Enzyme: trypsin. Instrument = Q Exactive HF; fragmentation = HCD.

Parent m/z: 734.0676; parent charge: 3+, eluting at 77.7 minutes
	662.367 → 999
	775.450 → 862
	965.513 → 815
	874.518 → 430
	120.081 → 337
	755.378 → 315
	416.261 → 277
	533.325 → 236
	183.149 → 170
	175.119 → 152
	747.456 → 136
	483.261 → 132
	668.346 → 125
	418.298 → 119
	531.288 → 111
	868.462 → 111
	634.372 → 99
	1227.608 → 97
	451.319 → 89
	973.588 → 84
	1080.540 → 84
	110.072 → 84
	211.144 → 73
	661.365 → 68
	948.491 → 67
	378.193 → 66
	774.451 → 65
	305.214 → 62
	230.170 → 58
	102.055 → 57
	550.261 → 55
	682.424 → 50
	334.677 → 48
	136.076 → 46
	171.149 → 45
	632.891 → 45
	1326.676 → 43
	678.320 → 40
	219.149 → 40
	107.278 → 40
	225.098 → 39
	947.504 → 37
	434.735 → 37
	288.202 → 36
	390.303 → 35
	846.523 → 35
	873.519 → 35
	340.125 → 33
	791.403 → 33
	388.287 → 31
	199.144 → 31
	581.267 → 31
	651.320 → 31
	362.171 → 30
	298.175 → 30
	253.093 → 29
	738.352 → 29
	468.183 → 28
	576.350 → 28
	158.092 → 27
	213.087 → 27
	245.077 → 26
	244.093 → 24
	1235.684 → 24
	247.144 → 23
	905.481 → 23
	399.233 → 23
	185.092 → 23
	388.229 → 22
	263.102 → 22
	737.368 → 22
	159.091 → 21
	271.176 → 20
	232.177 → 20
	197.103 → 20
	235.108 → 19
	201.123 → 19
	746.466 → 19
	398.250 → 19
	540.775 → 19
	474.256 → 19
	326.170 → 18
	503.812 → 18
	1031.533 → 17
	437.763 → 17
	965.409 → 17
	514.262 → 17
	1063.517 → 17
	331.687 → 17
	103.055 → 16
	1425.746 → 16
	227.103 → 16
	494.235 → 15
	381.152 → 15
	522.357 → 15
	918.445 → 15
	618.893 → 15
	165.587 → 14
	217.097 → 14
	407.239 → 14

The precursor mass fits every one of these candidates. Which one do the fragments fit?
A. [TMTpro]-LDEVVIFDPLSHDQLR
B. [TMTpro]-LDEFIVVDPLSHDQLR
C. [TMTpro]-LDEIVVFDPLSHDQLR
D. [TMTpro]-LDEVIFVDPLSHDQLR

Choice C, [TMTpro]-LDEIVVFDPLSHDQLR.

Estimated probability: 99%
Matched peaks: y1 175.12, y2 288.20, y3 416.26, y4 531.29, y5 668.35, y5²⁺ 334.68, y6 755.38, y6²⁺ 378.19, y7 868.46, y7²⁺ 434.74, y8 965.51, y8²⁺ 483.26, y9 1080.54, y9²⁺ 540.78, y10 1227.61, y11 1326.68, y12 1425.75, b1 418.30, b2 533.33, b3 662.37, b4 775.45, b5 874.52, b6 973.59, b8 1235.68, y1-NH3 158.09, y2-NH3 271.18, y3-H2O 398.25, y3-NH3 399.23, y4-NH3 514.26, y5-NH3 651.32, y6-H2O 737.37, y6-NH3 738.35, y8-H2O 947.50, y8-NH3 948.49, y8-H2O²⁺ 474.26, y9-NH3 1063.52, a1 390.30, a3 634.37, a4 747.46, a5 846.52, internal VV-CO 171.15, internal PL-CO 183.15, internal DP-CO 185.09, internal SH-CO 197.10, internal VV 199.14, internal LS 201.12, internal PL 211.14, internal DP 213.09, internal VF-CO 219.15, internal SH 225.10, internal FD-CO 235.11, internal DQ 244.09, internal DE 245.08, internal VF 247.14, internal HD 253.09, internal FD 263.10, internal PLS 298.18, internal DPL 326.17, internal SHD 340.13, internal VFD 362.17, internal HDQ 381.15, internal SHDQ 468.18, internal HDQL 494.24, internal PLSHD 550.26, internal PLSHDQ 678.32, immonium E 102.06, immonium H 110.07, immonium F 120.08, tag ion 305.21